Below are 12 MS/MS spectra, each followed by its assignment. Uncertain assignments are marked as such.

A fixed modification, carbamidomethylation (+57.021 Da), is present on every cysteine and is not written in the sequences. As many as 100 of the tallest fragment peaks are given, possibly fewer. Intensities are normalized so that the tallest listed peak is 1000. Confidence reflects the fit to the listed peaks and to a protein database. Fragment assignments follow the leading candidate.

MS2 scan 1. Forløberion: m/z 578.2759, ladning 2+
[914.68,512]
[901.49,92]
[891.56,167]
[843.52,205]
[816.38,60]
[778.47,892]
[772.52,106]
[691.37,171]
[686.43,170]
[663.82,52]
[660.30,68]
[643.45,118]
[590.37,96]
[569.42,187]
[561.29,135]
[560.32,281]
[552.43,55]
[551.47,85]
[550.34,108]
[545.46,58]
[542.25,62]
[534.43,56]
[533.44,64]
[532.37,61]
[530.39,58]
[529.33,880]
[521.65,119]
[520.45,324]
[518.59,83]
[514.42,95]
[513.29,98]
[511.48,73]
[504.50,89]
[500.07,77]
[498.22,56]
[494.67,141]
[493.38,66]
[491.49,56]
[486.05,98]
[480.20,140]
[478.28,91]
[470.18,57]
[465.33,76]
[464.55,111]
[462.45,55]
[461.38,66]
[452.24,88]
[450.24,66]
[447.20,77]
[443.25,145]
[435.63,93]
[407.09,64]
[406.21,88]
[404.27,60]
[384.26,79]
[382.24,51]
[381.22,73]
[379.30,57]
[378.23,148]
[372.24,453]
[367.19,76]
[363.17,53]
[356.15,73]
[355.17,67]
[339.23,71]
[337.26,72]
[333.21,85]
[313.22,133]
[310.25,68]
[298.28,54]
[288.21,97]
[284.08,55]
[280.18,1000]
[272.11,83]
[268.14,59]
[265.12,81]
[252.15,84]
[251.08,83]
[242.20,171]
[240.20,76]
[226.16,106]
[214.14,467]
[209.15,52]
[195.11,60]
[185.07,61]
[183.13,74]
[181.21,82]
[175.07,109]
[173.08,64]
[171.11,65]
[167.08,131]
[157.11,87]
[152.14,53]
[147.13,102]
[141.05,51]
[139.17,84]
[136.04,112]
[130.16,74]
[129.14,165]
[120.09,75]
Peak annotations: b3-H3PO4 = 280.18 | y7 = 778.47 | precursor-H3PO4 2+ = 529.33 | y3 = 372.24 | precursor-H2O 2+ = 569.42 | y6 = 691.37 | b7-H3PO4 = 686.43 | y8 = 891.56 | y1-H2O = 129.14 | b3 = 378.23 | y4 = 443.25 | b2-H3PO4 = 167.08 | y1 = 147.13 | y5 = 590.37 | b2 = 265.12 | b4-H2O = 447.20 | b4-H3PO4 = 367.19 | imm. F = 120.09
Possible identities:
1) S(ph)PLSTFAPQK	very high
Chemical formula: C49H79N12O18P
Backbone bonds with an ion: 7 of 9
Source protein: Protocadherin-9 (PCDH9, Q9HC56)
Protein positions: 1156-1165
Taxon: Homo sapiens
Observed mass: 1154.537 Da

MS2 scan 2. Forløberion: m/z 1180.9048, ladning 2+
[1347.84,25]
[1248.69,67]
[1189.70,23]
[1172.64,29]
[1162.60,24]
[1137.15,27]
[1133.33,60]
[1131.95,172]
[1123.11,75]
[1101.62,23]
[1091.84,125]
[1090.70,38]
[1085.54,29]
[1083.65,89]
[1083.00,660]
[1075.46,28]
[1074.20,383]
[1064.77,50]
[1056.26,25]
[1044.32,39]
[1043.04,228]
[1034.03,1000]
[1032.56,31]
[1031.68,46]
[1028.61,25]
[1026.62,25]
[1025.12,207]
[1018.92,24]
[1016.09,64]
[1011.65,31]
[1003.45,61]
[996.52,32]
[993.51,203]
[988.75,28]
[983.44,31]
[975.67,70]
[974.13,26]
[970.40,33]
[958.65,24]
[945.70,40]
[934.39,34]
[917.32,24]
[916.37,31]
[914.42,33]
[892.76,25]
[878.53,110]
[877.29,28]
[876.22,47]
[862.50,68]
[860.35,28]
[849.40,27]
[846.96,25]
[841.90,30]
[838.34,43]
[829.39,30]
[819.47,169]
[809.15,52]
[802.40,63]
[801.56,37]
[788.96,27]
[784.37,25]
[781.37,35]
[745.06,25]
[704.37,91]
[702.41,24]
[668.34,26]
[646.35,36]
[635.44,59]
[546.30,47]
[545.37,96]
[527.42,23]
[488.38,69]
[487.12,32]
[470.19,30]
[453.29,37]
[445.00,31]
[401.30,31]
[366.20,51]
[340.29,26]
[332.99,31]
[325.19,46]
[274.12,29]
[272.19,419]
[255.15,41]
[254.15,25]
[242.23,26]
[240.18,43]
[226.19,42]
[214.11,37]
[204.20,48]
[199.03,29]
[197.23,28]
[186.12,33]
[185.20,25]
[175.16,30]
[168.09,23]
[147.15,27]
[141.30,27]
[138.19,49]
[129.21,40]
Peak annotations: y2 = 272.19 | b9-H3PO4 = 993.51 | precursor-H3PO4 2+ = 1131.95 | y7-H3PO4 = 819.47 | b8-H3PO4 = 878.53 | y6-H3PO4 = 704.37 | y4 = 488.38 | y6 = 802.40 | y5 = 635.44 | y8-H3PO4 = 934.39 | y3 = 401.30 | y1 = 175.16 | y6-H2O = 784.37 | b10 = 1162.60 | y9-H3PO4 = 1101.62
Possible identities:
1) LSSS(ph)DRYSDAS(ph)DDS(ph)FSEPR	very low
2) LSS(ph)SDRYSDAS(ph)DDS(ph)FSEPR	very low
3) LS(ph)SSDRYSDAS(ph)DDS(ph)FSEPR	very low
4) LSSSDRYS(ph)DAS(ph)DDS(ph)FSEPR	very low
The fragments leave the site open.
Source protein: CTP synthase 2 (CTPS2, Q9NRF8)
Protein positions: 561-579
Taxon: Homo sapiens
Observed mass: 2359.795 Da

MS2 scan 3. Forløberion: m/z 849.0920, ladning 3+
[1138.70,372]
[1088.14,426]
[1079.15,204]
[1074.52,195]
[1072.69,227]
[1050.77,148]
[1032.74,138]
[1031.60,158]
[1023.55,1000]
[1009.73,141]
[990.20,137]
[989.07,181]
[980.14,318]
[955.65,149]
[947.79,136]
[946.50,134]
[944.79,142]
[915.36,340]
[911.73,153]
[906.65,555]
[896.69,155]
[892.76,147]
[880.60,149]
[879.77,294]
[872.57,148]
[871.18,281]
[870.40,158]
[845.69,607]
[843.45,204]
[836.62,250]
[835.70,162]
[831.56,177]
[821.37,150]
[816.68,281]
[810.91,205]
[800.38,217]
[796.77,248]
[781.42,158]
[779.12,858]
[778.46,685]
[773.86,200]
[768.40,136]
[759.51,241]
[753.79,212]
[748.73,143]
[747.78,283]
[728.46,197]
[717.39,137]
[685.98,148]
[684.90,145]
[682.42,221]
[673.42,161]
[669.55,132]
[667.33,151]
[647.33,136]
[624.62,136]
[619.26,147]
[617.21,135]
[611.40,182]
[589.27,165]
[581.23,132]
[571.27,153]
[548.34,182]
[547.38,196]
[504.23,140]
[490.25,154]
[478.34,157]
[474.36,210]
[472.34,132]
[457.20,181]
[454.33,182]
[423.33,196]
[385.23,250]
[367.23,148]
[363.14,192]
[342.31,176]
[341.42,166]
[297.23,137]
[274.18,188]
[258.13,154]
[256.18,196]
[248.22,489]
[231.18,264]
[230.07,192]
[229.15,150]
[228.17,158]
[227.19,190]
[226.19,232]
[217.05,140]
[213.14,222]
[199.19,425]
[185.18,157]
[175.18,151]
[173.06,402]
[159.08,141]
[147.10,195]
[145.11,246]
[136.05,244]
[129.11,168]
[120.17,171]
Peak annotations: y14 2+ = 778.46 | y2 = 248.22 | b2 = 173.06 | b16 2+ = 915.36 | b4-H2O = 385.23 | a2 = 145.11 | imm. Y = 136.05 | precursor-H2O 3+ = 843.45 | b3-H2O = 256.18 | y5 = 547.38 | y1 = 147.10 | y3 = 363.14 | b3 = 274.18 | imm. F = 120.17 | y12 2+ = 673.42 | b5 = 490.25 | y7 = 717.39 | y11 2+ = 617.21
Possible identities:
1) TATESFAS(ph)DPILYRPVAVALDTK	low
2) TATES(ph)FASDPILYRPVAVALDTK	very low
The fragments leave the site open.
Source protein: Pyruvate kinase PKM (PKM, P14618)
Protein positions: 93-115
Taxon: Homo sapiens
Observed mass: 2544.254 Da

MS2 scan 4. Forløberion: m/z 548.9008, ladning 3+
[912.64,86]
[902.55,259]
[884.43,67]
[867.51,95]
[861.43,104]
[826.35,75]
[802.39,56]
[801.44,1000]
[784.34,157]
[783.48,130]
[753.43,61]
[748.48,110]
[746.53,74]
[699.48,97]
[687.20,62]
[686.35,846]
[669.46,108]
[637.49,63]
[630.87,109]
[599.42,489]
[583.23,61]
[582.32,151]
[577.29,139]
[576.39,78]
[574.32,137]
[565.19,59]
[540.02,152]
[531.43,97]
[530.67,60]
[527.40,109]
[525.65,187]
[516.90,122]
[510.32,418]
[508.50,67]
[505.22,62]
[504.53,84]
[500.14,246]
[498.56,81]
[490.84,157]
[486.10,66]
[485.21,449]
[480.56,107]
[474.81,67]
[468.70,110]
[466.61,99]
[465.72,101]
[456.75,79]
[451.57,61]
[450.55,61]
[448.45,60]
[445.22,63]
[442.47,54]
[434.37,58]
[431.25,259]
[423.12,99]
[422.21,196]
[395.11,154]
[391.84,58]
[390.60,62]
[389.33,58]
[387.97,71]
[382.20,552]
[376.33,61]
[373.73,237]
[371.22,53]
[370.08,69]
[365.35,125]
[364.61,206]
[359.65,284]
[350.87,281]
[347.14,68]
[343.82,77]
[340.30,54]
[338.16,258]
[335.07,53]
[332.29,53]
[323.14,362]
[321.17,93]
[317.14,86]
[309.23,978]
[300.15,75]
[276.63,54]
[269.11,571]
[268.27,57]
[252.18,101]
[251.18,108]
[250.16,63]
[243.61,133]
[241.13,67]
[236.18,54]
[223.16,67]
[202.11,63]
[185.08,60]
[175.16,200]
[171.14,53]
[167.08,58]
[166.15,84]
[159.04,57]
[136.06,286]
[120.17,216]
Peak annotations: y6 = 801.44 | y5 = 686.35 | b2 = 269.11 | b3 = 382.20 | y4 = 599.42 | y3 = 485.21 | b6-H3PO4 2+ = 323.14 | imm. Y = 136.06 | y7 = 902.55 | b8-H3PO4 2+ = 431.25 | y2 = 338.16 | b7-H3PO4 2+ = 373.73 | imm. F = 120.17 | y1 = 175.16 | y6-NH3 = 784.34 | y4-NH3 = 582.32 | b8-H3PO4 = 861.43 | y2-NH3 = 321.17 | b7-H2O = 826.35 | b9-H3PO4 2+ = 474.81 | a2 = 241.13 | y7-H2O = 884.43 | y3 iso1 = 486.10 | y5 iso1 = 687.20 | y6 iso1 = 802.39
Possible identities:
1) MHLPS(ph)PTDSNFYR	very high
Chemical formula: C69H102N19O24PS
Backbone bonds with an ion: 9 of 12
Source protein: Epidermal growth factor receptor (EGFR, P00533)
Protein positions: 987-999
Taxon: Homo sapiens
Observed mass: 1643.681 Da

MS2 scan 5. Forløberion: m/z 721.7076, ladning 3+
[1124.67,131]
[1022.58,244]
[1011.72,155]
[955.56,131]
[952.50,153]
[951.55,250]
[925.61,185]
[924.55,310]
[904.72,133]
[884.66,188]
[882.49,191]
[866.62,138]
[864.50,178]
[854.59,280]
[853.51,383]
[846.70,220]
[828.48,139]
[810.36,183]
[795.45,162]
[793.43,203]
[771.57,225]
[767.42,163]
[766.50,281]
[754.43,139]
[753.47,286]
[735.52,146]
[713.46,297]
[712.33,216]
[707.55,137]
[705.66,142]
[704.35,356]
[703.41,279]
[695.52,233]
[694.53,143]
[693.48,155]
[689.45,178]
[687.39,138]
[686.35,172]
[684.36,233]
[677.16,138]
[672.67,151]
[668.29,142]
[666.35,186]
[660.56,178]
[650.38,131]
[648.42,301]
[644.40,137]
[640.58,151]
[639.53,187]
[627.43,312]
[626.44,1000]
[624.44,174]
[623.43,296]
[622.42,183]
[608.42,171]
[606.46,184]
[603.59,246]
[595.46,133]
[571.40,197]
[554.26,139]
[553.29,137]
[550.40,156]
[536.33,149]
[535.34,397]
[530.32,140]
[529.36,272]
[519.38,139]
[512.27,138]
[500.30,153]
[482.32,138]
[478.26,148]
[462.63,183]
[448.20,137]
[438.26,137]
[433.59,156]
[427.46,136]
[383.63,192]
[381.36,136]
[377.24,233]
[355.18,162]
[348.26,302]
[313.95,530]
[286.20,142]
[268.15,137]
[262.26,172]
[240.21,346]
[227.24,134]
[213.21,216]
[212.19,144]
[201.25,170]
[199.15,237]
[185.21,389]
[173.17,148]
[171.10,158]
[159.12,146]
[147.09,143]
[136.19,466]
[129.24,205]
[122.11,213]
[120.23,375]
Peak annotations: y6 = 626.44 | y6 2+ = 313.95 | y9-H3PO4 = 853.51 | y14 2+ = 704.35 | b3-H2O = 240.21 | y6 iso1 = 627.43 | y10-H3PO4 = 924.55 | y7-H3PO4 2+ = 348.26 | y8-H3PO4 = 766.50 | y5 = 529.36 | y9 = 951.55 | y10 = 1022.58 | y7 = 793.43 | b12 2+ = 571.40 | y10-H3PO4 iso1 = 925.61 | precursor-H3PO4 3+ = 689.45 | y8 = 864.50 | y8-H3PO4 iso1 = 767.42 | b4 = 355.18 | y9 iso1 = 952.50 | b9 = 828.48 | b18 2+ = 866.62 | b5-H2O = 438.26
Possible identities:
1) GSIPTSLTALSLASAS(ph)PPLSGR	very high
Chemical formula: C90H156N25O34P
Backbone bonds with an ion: 10 of 21
Source protein: Liprin-alpha-4 (PPFIA4, O75335)
Protein positions: 625-646
Taxon: Homo sapiens
Observed mass: 2162.101 Da

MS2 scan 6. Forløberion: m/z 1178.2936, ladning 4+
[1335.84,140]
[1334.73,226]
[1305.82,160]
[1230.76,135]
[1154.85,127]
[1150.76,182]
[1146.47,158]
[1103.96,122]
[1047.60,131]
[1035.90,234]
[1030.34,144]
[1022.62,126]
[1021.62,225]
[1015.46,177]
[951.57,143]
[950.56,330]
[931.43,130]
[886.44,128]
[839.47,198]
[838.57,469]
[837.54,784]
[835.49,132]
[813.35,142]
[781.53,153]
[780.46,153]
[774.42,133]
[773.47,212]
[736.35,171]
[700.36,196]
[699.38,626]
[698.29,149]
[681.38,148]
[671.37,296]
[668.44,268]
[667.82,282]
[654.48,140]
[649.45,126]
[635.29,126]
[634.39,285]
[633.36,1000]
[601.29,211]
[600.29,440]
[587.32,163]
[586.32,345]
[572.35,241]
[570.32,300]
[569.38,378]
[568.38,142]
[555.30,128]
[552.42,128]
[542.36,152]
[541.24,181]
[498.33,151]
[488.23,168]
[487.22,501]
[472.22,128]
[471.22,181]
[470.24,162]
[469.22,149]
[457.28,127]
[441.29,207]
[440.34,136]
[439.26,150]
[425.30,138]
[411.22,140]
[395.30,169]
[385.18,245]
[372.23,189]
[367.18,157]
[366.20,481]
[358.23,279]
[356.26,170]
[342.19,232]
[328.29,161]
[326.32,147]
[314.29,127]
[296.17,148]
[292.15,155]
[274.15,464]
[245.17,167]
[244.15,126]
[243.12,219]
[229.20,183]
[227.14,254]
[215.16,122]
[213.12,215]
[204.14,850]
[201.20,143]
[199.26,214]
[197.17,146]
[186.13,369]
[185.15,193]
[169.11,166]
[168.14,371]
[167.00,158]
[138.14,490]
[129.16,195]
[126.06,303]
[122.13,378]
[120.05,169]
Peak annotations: no assignments
Possible identities: unknown
Observed mass: 4709.145 Da

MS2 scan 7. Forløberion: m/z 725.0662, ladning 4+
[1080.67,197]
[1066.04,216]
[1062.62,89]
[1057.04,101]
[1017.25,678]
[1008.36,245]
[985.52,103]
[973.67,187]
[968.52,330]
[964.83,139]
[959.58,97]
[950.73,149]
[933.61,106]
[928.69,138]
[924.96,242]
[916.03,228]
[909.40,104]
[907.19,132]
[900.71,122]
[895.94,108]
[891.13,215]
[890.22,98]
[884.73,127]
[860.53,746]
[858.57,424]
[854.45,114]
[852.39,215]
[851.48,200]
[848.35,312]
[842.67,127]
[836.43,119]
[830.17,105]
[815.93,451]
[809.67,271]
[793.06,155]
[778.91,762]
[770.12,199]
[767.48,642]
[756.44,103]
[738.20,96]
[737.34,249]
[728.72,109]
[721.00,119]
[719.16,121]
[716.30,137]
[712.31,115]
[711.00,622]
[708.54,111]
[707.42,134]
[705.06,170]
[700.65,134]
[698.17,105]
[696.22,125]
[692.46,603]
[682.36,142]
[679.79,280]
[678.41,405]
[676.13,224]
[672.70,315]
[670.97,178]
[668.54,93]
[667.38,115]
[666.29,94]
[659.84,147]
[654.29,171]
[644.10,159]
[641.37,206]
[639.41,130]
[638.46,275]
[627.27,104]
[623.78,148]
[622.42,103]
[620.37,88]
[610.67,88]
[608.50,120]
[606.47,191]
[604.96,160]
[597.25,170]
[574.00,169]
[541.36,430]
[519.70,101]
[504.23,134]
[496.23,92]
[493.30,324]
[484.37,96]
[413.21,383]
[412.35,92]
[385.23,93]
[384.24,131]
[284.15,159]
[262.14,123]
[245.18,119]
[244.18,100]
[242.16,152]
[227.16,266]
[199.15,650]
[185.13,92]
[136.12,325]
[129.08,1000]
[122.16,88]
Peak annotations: y13-H3PO4 2+ = 778.91 | y14-H3PO4 2+ = 860.53 | y16 2+ or y17-H3PO4 2+ = 1017.25 | a2 = 199.15 | b7 = 767.48 | y17 3+ = 711.00 | y16-H3PO4 2+ or y8-NH3 = 968.52 | imm. Y = 136.12 | y8 2+ = 493.30 | y21 3+ = 848.35 | b6 = 638.46 | b2 = 227.16 | y12 2+ = 737.34 | y17 2+ = 1066.04 | y5 = 641.37 | b10 = 1080.67 | y4 = 504.23 | b6 iso1 = 639.41 | y2 = 262.14 | y14 2+ = 909.40 | y6 = 756.44 | y8 = 985.52 | b11 2+ = 622.42 | b10-H2O or b18-H2O 2+ = 1062.62 | b6-H2O = 620.37
Possible identities:
1) LLKPGEEPSEYT(ph)DEEDTKDHNKQD	high
2) LLKPGEEPSEYTDEEDT(ph)KDHNKQD	very low
The fragments leave the site open.
Chemical formula: C118H182N31O52P
Backbone bonds with an ion: 12 of 23
Source protein: Membrane-associated progesterone receptor component 2 (PGRMC2, O15173)
Protein positions: 200-223
Taxon: Homo sapiens
Observed mass: 2896.236 Da

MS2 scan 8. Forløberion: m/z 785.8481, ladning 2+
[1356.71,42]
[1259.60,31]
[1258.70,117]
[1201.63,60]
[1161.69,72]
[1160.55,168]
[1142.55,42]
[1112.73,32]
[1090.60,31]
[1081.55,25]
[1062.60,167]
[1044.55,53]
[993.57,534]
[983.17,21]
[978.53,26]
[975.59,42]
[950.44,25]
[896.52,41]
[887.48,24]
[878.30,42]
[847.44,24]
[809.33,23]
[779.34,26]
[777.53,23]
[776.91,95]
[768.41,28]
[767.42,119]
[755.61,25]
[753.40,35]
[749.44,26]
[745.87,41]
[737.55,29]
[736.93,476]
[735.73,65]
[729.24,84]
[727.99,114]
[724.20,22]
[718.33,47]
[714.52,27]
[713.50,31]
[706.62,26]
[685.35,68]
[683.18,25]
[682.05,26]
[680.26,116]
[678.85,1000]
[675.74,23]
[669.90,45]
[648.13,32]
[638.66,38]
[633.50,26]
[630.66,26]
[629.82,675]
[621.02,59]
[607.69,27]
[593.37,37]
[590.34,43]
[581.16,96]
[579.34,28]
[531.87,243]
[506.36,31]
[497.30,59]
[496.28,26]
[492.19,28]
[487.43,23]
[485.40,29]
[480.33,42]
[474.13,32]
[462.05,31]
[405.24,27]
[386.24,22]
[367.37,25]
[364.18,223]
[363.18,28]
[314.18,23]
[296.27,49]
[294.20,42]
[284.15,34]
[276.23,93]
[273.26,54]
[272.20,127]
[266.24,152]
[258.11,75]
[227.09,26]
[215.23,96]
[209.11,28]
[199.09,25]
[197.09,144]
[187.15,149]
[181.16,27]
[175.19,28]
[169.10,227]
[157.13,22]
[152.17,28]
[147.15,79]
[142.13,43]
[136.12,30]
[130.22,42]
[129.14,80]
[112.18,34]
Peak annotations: y12 2+ = 678.85 | y12-H3PO4 2+ = 629.82 | y9 = 993.57 | precursor-H3PO4 2+ = 736.93 | y10-H3PO4 2+ = 531.87 | y10 = 1160.55 | y10-H3PO4 = 1062.60 | a2 = 187.15 | b2-H2O = 197.09 | y7 = 767.42 | y12-H3PO4 = 1258.70 | y6 = 680.26 | b2 = 215.23 | y10 2+ or y11-H3PO4 2+ = 581.16 | precursor-H2O 2+ = 776.91 | y2 = 276.23 | y13 2+ = 729.24 | y1-H2O = 129.14 | y1 = 147.15 | y9 2+ = 497.30 | y10-H2O = 1142.55 | b3-H2O = 294.20 | y9-H2O = 975.59 | y12 = 1356.71 | b5-H3PO4 = 480.33 | y8 = 896.52 | y5 = 593.37 | y4 = 506.36 | y7 iso1 = 768.41 | y3 = 405.24 | y7-H2O = 749.44 | b9 = 978.53
Possible identities:
1) LTPVS(ph)PESSSTEEK	very high
Chemical formula: C62H104N15O30P
Backbone bonds with an ion: 12 of 13
Source protein: Sequestosome-1 (SQSTM1, Q13501)
Protein positions: 268-281
Taxon: Homo sapiens
Observed mass: 1569.682 Da

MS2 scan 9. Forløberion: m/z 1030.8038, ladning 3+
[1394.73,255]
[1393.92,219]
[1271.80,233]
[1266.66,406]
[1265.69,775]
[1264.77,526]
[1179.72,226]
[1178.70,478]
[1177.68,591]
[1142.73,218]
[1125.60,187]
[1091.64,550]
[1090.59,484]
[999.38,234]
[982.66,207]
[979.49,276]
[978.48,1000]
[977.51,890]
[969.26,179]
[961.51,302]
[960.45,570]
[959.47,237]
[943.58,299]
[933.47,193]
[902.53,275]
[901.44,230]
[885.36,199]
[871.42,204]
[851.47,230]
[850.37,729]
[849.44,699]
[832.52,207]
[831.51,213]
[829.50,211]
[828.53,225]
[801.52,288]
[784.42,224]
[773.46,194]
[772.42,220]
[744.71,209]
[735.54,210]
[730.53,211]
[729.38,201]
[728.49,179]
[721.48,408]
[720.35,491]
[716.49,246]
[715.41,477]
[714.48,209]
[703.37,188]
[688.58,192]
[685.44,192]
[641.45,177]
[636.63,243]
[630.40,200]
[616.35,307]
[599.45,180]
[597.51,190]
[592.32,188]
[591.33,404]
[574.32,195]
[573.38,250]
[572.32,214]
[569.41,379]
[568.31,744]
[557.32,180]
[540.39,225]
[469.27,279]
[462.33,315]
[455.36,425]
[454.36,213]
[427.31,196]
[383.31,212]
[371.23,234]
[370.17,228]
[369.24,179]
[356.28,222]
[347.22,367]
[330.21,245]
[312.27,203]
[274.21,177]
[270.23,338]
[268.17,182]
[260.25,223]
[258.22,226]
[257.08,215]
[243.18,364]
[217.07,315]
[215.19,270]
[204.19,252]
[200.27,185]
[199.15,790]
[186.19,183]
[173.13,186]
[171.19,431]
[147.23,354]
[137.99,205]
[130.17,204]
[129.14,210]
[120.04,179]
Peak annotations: y8 = 977.51 | b2 = 199.15 | b6 = 568.31 | y7 = 849.44 | y10 = 1177.68 | y11 = 1264.77 | y6 = 720.35 | y9 = 1090.59 | y10 iso1 = 1178.70 | b7 = 715.41 | a2 = 171.19 | b5 = 455.36 | y5 = 591.33 | y3 = 347.22 | y1 = 147.23 | b3 = 270.23 | y4 = 462.33 | b9 = 943.58 | y5-H2O = 573.38 | b7 iso1 = 716.49 | y3-NH3 = 330.21 | y8-H2O = 959.47 | b8 = 828.53 | a6 = 540.39 | y2 = 260.25 | y1-H2O = 129.14 | a5 = 427.31 | y6-NH3 = 703.37 | y5 iso1 = 592.32 | imm. F = 120.04 | b13 2+ = 728.49
Possible identities:
1) VVAGQIFLDSEES(ph)ELESSIQEEEDSLK	low
2) VVAGQIFLDS(ph)EESELESSIQEEEDSLK	low
3) VVAGQIFLDSEESELES(ph)SIQEEEDSLK	very low
The fragments leave the site open.
Source protein: Protein sel-1 homolog 1 (SEL1L, Q9UBV2)
Protein positions: 54-80
Taxon: Homo sapiens
Observed mass: 3089.390 Da

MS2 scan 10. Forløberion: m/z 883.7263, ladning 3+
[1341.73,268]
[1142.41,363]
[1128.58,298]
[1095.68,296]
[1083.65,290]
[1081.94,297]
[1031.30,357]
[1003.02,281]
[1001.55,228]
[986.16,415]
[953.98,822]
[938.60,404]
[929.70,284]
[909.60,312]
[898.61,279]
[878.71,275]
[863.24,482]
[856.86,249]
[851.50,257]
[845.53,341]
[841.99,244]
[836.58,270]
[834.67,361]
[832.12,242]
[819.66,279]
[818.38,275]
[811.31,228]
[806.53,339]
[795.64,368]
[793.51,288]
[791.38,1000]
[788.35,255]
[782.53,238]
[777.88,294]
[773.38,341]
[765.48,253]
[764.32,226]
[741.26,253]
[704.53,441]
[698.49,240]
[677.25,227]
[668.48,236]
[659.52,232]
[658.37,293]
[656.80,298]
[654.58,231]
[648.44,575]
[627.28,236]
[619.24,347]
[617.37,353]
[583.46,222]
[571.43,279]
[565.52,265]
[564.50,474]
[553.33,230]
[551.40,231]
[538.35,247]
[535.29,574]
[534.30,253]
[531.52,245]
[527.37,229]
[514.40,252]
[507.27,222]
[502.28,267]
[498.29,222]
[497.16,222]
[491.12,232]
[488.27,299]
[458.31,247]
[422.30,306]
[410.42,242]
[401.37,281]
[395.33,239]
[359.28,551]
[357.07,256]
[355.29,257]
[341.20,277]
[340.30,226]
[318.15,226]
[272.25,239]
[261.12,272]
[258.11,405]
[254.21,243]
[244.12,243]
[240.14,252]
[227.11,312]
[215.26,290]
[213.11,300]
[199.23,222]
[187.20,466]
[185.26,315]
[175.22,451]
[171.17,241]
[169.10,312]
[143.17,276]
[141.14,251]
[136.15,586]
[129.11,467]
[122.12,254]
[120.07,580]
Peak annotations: y7 = 791.38 | imm. F = 120.07 | y3 = 359.28 | y1 = 175.22 | y6 = 704.53 | y8 = 938.60 | y5 = 617.37 | y4 = 488.27 | b21 2+ = 1081.94 | b6 = 571.43 | y16 2+ = 898.61 | b9-H2O = 836.58 | y12 = 1341.73 | precursor-H3PO4 3+ = 851.50 | b17 2+ = 856.86 | b5 = 458.31 | b14 2+ = 698.49 | b3-H2O = 272.25 | b6-H2O = 553.33 | y14 2+ = 764.32
Possible identities:
1) SSDPALIGLS(ph)TSVSDSNFSSEEPSR	very low
2) SSDPALIGLSTSVSDS(ph)NFSSEEPSR	very low
3) SSDPALIGLSTS(ph)VSDSNFSSEEPSR	very low
4) SSDPALIGLST(ph)SVSDSNFSSEEPSR	very low
The fragments leave the site open.
Observed mass: 2648.157 Da

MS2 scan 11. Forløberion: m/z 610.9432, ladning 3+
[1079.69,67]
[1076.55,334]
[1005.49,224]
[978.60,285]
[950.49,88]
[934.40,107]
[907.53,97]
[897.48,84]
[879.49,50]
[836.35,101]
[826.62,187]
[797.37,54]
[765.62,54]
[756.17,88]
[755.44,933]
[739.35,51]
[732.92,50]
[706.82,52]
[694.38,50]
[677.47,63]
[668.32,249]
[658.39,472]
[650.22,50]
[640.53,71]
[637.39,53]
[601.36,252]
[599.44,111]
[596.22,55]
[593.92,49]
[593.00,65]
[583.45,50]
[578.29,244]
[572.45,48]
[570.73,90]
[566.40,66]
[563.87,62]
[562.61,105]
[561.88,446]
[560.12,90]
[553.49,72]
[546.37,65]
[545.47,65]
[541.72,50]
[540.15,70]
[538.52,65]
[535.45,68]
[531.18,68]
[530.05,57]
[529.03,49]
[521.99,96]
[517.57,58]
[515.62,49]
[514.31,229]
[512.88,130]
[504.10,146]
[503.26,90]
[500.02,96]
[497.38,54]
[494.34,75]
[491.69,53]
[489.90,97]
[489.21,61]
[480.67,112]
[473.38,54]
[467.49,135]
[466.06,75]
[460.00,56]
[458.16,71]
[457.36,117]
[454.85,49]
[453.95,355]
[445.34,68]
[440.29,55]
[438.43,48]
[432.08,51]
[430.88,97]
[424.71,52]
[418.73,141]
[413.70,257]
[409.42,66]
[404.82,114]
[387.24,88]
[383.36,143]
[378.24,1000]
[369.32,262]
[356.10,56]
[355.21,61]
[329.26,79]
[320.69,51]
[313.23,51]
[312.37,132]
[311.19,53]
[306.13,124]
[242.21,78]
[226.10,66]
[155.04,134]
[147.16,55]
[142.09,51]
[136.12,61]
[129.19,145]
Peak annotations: y9 2+ = 378.24 | y9 = 755.44 | y8 = 658.39 | b10 = 1076.55 | b10-H3PO4 = 978.60 | b3-H2O or y9-H2O 2+ = 369.32 | y10 2+ = 413.70 | y7 = 601.36 | b6-H3PO4 = 668.32 | y6 = 514.31 | b9 = 1005.49 | y10 = 826.62 | b7-H3PO4 2+ or y4-NH3 = 383.36 | b8-H3PO4 2+ = 418.73 | y5 = 457.36 | y10-H2O 2+ = 404.82 | b5 = 599.44 | b8 = 934.40 | b10-H3PO4 2+ = 489.90 | b9-H3PO4 = 907.53 | b9 2+ = 503.26 | b3 = 387.24 | y11 = 897.48 | y3 = 329.26 | b11-H3PO4 2+ = 538.52
Possible identities:
1) TERPDS(ph)PAAAPGSGGAPGR	very high
Chemical formula: C71H116N25O30P
Backbone bonds with an ion: 10 of 18
Source protein: Sal-like protein 3 (SALL3, Q9BXA9)
Protein positions: 935-953
Taxon: Homo sapiens
Observed mass: 1829.808 Da

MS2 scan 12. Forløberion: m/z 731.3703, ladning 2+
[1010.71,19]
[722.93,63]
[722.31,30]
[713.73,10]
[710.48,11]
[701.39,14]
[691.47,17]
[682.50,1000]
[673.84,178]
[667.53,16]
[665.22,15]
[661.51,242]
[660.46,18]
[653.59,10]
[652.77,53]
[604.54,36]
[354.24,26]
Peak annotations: no assignments
Possible identities: unidentified
Observed mass: 1460.726 Da

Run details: The specimen is from Homo sapiens. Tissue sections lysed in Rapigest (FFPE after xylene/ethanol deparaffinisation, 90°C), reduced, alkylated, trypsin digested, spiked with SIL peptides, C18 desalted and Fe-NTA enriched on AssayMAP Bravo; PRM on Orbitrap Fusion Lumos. Instrument = Orbitrap Fusion Lumos. MS2 resolution: low (0.5 m/z tolerance).